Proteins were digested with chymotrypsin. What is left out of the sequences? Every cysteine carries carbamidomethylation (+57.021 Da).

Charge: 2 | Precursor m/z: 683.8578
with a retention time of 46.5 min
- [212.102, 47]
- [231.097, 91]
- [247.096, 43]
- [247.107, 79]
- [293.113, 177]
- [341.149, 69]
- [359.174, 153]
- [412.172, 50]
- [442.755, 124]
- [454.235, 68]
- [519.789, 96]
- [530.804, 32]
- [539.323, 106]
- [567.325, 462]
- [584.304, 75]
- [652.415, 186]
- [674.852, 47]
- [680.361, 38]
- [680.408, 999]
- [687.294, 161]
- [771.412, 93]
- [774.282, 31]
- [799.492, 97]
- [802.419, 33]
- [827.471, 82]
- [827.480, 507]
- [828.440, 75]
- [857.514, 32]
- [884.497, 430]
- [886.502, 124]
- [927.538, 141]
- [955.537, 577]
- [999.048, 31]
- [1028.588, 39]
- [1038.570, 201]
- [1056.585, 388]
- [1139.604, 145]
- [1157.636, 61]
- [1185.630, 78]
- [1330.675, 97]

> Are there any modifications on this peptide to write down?
None to report.

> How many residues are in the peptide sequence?
Peptide length = 12 residues.

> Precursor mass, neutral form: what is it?
1365.701 Da, the result of (m/z minus 1.00728) times 2.

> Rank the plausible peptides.
RAPELIFGATEY 0.99

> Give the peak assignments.
412.172 y3 | 687.294 y6 | 454.235 b4 | 567.325 b5 | 680.408 b6 | 827.480 b7 | 884.497 b8 | 442.755 b8++ | 955.537 b9 | 1056.585 b10 | 1185.630 b11 | 293.113 y2-H2O | 1038.570 b10-H2O | 519.789 b10-H2O++ | 584.304 b11-H2O++ | 652.415 a6 | 927.538 a9 | 1028.588 a10 | 1157.636 a11 | 674.852 prec-H2O++ | 231.097 internal TE

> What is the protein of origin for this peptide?
Shaggy-related protein kinase epsilon (ASK5, Q8VZD5), residues 241 to 252; the same sequence is also encoded elsewhere (other genes: 24).

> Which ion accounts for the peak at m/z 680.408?
m/z 680.408: b6, the first 6 residues (RAPELI), charge 1+.

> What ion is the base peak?
Peak at m/z 680.408, assigned b6: the first 6 residues (RAPELI), charge 1+.

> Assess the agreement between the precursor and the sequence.
Expected m/z 683.8537; deviation +6.0 ppm.